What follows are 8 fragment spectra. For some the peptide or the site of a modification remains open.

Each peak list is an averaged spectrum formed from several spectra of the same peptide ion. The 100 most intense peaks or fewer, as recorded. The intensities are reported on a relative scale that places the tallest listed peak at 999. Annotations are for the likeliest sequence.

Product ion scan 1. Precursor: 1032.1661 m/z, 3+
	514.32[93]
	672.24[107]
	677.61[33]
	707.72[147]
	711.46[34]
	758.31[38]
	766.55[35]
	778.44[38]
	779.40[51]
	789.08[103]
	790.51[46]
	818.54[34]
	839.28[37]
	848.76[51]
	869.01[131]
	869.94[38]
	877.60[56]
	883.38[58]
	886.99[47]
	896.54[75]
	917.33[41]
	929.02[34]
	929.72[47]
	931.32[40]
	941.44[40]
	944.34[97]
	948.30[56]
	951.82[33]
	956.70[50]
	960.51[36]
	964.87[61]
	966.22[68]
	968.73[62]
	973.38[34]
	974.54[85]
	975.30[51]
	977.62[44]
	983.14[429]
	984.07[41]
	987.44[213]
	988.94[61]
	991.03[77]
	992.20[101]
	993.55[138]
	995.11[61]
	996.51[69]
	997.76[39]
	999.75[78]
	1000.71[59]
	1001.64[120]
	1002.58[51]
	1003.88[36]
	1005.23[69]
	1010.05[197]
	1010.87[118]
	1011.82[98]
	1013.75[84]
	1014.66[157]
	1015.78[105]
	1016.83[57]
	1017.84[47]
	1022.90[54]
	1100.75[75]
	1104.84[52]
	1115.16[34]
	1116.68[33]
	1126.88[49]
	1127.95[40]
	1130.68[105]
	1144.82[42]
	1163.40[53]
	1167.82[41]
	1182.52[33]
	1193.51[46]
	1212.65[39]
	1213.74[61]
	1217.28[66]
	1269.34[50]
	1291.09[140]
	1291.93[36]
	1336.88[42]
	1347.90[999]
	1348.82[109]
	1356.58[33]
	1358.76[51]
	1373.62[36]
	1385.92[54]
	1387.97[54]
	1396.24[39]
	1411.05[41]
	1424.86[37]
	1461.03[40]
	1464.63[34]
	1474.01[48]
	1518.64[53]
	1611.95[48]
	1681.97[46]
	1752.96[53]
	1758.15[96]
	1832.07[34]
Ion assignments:
m/z 514.32: y5
m/z 1130.68: y11
m/z 1358.76: y13
m/z 1518.64: y14
m/z 672.24: b10²⁺
m/z 707.72: b11²⁺
m/z 789.08: b12²⁺
m/z 869.01: b13²⁺
m/z 983.14: b15²⁺
m/z 1291.09: b21²⁺
m/z 1347.90: b22²⁺
m/z 1396.24: b23²⁺
m/z 1424.86: b24²⁺
Peptide call: [iTRAQ8plex]-C[Carbamidomethyl]VAHLTGEGIAYC[Carbamidomethyl]DLGPVDTM[Oxidation]LPGEV - high
PTMs: an iTRAQ 8-plex tag on the N-terminus, carbamidomethylation on C1, carbamidomethylation on C13 and oxidation on M21
Monoisotopic mass: 3093.4764 Da
Protein match: Malate dehydrogenase [NADP], chloroplastic (At5g58330, Q8H1E2)
Location: 418-443

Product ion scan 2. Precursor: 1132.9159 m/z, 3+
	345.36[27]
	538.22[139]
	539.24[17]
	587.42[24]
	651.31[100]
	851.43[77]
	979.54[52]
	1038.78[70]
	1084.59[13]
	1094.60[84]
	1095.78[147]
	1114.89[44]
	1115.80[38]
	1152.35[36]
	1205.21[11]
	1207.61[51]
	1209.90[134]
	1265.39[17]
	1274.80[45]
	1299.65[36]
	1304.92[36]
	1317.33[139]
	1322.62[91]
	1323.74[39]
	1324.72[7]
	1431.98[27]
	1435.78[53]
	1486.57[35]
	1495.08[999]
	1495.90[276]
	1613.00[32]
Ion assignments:
m/z 538.22: y4
m/z 651.31: y5
m/z 851.43: y7
m/z 979.54: y8
m/z 1094.60: y9
m/z 1207.61: y10
m/z 1322.62: y11
m/z 1435.78: y12
m/z 1095.78: b18²⁺
m/z 1152.35: b19²⁺
m/z 1209.90: b20²⁺
m/z 1317.33: b22²⁺
m/z 1495.08: b25²⁺
m/z 539.24: y4 13C
m/z 1323.74: y11 13C
Peptide call: [iTRAQ8plex]-SHGMAPLYETLIASSVLDLDQSLLESM[Oxidation]R - high
PTMs: an iTRAQ 8-plex tag on the N-terminus and oxidation on M27
Monoisotopic mass: 3395.7259 Da
Protein match: 26S proteasome non-ATPase regulatory subunit 6 homolog (RPN7, Q93Y35)
Location: 45-72

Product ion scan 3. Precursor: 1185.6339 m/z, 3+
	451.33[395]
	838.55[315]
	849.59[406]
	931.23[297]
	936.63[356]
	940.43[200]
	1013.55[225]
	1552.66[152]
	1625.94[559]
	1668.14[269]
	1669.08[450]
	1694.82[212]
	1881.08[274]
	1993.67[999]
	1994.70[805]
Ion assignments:
m/z 451.33: y1
m/z 849.59: y5
m/z 936.63: y6
m/z 838.55: y13²⁺
m/z 931.23: y15²⁺
m/z 1694.82: b12
m/z 940.43: b14²⁺
m/z 1552.66: b26²⁺ or y26-H2O²⁺
Peptide call: [iTRAQ8plex]-EGQVLC[Carbamidomethyl]YIEQLGGQIPVESDVSGEIVK[iTRAQ8plex] - low

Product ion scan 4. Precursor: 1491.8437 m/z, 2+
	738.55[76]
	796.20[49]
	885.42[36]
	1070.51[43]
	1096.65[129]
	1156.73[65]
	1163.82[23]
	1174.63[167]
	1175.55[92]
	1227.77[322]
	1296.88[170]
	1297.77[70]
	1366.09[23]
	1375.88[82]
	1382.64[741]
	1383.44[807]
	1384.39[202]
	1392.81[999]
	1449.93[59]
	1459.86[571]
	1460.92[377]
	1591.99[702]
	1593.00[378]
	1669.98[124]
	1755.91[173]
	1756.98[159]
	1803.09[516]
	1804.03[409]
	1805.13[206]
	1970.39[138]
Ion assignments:
m/z 1392.81: y10
m/z 1755.91: y13
m/z 1227.77: b5
m/z 1803.09: b10
m/z 1174.63: b15²⁺
m/z 1163.82: y8-NH3
m/z 1375.88: y10-NH3
m/z 1096.65: b4-H2O
m/z 1296.88: b6-H2O
m/z 1459.86: b7-H2O
m/z 1669.98: b9-H2O
m/z 1449.93: a7
m/z 1460.92: b7-H2O 13C
m/z 1756.98: y13 13C
m/z 1804.03: b10 13C
Peptide call: [iTRAQ8plex]-K[iTRAQ8plex]FETLSYLPDLTDSELAK[iTRAQ8plex] - high
PTMs: an iTRAQ 8-plex tag on the N-terminus, an iTRAQ 8-plex tag on K1 and an iTRAQ 8-plex tag on K18
Monoisotopic mass: 2981.6729 Da
Protein match: Ribulose bisphosphate carboxylase small subunit 1A, chloroplastic (RBCS-1A, P10795)
Location: 66-83

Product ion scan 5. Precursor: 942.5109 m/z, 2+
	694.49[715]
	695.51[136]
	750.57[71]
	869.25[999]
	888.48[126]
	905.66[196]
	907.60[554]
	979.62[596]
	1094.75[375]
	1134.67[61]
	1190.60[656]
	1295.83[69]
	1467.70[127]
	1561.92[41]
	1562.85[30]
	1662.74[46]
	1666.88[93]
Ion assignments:
m/z 694.49: y3
m/z 1134.67: y7
m/z 750.57: b4
m/z 1190.60: b8
m/z 888.48: y5-H2O
m/z 695.51: y3 13C
Peptide call: [iTRAQ8plex]-ITAC[Carbamidomethyl]LDPDGWK[iTRAQ8plex] - low

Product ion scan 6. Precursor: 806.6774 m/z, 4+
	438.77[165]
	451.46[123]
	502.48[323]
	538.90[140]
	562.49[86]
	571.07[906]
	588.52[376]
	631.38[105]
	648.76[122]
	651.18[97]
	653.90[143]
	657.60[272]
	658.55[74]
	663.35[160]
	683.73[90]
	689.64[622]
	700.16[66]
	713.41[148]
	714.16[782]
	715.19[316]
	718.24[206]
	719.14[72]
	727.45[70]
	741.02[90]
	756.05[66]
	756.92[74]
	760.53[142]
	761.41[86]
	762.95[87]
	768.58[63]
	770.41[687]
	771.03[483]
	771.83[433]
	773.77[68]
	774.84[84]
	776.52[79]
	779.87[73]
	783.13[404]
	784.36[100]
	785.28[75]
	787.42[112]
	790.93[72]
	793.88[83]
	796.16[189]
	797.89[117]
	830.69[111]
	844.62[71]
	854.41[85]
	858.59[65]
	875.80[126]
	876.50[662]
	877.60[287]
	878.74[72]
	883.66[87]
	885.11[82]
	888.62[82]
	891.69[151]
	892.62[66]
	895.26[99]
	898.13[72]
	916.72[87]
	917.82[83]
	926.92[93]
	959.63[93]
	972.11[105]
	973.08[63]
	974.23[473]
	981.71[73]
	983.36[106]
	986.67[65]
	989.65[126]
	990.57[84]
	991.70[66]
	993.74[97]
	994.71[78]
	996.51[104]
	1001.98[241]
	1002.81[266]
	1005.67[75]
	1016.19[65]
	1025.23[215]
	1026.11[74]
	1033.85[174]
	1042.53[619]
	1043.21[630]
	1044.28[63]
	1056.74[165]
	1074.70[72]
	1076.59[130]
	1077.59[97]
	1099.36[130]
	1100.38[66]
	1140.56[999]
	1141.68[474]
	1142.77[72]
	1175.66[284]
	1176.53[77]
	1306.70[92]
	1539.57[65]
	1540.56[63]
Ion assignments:
m/z 663.35: y6
m/z 776.52: y7
m/z 986.67: y9
m/z 1140.56: y11
m/z 571.07: y11²⁺
m/z 787.42: y12²⁺
m/z 830.69: y13²⁺
m/z 895.26: y14²⁺
m/z 959.63: y15²⁺
m/z 1025.23: y16²⁺
m/z 1074.70: y17²⁺
m/z 797.89: y19³⁺
m/z 1076.59: b6
m/z 1175.66: b7
m/z 1306.70: b8
m/z 1042.53: b12²⁺
m/z 1077.59: b6 13C
m/z 1141.68: y11 13C
m/z 1176.53: b7 13C
Peptide call: [iTRAQ8plex]-LNDWNEVMEESK[iTRAQ8plex]PGPLLTTQSAR - very high
PTMs: an iTRAQ 8-plex tag on the N-terminus and an iTRAQ 8-plex tag on K12
Monoisotopic mass: 3222.6804 Da
Protein match: Glutamate synthase 1 [NADH], chloroplastic (GLT1, Q9LV03)
Location: 1722-1744

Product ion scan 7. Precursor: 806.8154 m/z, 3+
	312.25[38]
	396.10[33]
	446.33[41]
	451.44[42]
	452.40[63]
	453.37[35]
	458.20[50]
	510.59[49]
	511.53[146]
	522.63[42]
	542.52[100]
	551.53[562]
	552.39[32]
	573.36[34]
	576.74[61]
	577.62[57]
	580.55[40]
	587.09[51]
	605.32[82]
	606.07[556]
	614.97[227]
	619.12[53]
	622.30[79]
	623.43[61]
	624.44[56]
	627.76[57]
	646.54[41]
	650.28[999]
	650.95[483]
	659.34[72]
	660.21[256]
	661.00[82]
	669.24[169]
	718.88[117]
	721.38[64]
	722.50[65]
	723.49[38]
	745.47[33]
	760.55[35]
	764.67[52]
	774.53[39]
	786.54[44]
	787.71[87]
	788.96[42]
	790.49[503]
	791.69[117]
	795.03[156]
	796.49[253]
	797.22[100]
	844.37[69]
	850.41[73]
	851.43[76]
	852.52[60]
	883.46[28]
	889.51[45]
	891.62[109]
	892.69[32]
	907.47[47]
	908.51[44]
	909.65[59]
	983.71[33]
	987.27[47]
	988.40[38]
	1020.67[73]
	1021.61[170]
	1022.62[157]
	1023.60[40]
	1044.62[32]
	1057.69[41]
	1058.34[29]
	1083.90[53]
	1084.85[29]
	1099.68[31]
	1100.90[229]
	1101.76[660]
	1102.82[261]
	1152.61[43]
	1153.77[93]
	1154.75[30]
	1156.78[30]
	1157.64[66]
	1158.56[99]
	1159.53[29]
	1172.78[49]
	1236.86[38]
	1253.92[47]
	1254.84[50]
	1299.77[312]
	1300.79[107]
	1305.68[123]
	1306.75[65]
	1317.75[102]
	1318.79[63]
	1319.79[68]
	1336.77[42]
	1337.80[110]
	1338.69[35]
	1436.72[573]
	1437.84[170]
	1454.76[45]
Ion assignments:
m/z 451.44: y1
m/z 580.55: y2
m/z 790.49: y4
m/z 891.62: y5
m/z 1101.76: y7
m/z 551.53: y7²⁺
m/z 1172.78: y8
m/z 587.09: y8²⁺
m/z 646.54: b3
m/z 745.47: b4
m/z 1044.62: b7
m/z 1317.75: b10
m/z 614.97: b9-H2O²⁺
m/z 1299.77: b10-H2O
m/z 650.28: b10-H2O²⁺
m/z 892.69: y5 13C
m/z 1102.82: y7 13C
m/z 1300.79: b10-H2O 13C
m/z 1318.79: b10 13C
Peptide call: [iTRAQ8plex]-IVEVVAETTAPLTPIEK[iTRAQ8plex] - very high
PTMs: an iTRAQ 8-plex tag on the N-terminus and an iTRAQ 8-plex tag on K17
Monoisotopic mass: 2417.4243 Da
Protein match: Protein TIC 62, chloroplastic (TIC62, Q8H0U5)
Location: 305-321

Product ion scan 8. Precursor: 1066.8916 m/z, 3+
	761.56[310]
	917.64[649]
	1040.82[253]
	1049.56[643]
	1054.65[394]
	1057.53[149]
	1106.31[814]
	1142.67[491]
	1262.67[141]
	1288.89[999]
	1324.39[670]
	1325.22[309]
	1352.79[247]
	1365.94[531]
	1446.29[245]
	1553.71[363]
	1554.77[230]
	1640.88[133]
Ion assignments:
m/z 917.64: y5
m/z 761.56: b5
m/z 1553.71: b12
m/z 1640.88: b13
m/z 1049.56: b17²⁺
m/z 1106.31: b18²⁺
m/z 1288.89: b21²⁺
m/z 1324.39: b22²⁺
m/z 1352.79: y22-H2O²⁺
m/z 1040.82: b17-H2O²⁺
m/z 1365.94: b23-H2O²⁺
m/z 1554.77: b12 13C
Peptide call: [iTRAQ8plex]-GDANVVEC[Carbamidomethyl]SFVASQVTELAFFATK[iTRAQ8plex] - low

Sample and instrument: Taxon: Arabidopsis thaliana. Spectra were acquired by CID fragmentation. Expect fragment mass errors of up to 0.5 m/z.